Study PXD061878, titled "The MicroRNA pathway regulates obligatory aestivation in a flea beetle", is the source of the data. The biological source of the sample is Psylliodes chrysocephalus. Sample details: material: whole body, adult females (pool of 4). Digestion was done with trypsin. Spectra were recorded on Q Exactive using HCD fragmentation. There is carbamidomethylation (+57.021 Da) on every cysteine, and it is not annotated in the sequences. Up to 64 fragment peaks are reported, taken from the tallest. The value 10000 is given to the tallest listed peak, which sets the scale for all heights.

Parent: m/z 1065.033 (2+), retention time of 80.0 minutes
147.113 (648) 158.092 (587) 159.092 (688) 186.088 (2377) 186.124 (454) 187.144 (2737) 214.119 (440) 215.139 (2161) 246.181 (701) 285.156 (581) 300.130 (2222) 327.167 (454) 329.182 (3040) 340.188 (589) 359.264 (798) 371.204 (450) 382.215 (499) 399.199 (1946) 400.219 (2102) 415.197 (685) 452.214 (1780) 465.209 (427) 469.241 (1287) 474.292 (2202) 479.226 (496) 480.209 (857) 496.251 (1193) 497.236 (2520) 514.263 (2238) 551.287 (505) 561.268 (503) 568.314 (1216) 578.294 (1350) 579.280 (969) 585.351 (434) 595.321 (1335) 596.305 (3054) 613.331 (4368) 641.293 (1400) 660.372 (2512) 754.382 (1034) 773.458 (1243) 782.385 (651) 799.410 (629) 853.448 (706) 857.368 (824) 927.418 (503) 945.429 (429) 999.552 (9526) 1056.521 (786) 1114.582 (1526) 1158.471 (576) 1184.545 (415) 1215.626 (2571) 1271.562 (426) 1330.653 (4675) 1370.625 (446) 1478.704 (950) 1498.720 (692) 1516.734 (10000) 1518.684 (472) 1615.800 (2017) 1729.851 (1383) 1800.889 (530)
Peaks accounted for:
147.113  y1
246.181  y2
359.264  y3
474.292  y4
660.372  y5
773.458  y6
999.552  y8
1114.582  y9
1215.626  y10
1330.653  y11
1516.734  y12
1615.800  y13
1729.851  y14
1800.889  y15
215.139  b2
329.182  b3
400.219  b4
514.263  b5
613.331  b6
799.410  b7
1498.720  y12-H2O
496.251  b5-H2O
497.236  b5-NH3
595.321  b6-H2O
596.305  b6-NH3
782.385  b7-NH3
187.144  a2
1056.521  p-NH3++
158.092  NA-CO internal
186.088  NA internal
186.124  NV-CO internal
214.119  NV internal
285.156  ANV internal
300.130  NAN internal
340.188  PEL internal
399.199  NANV internal
415.197  LWD internal
641.293  PELWD internal
754.382  PELWDL internal
159.092  immonium W
Candidate peptides:
1. TLNANVWDTDPELWDLVK: 0.99
Modified residues: none | Theoretical neutral mass: 2128.0477 Da | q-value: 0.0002 | Protein match: Serine hydroxymethyltransferase (PSYICH_LOCUS1901, A0A9P0CFD9) | Residues: 41-58 | Organism: Psylliodes chrysocephalus | Neutral mass: 2128.051 Da | Order not fixed by the main ion series: T1-L2, P11-E12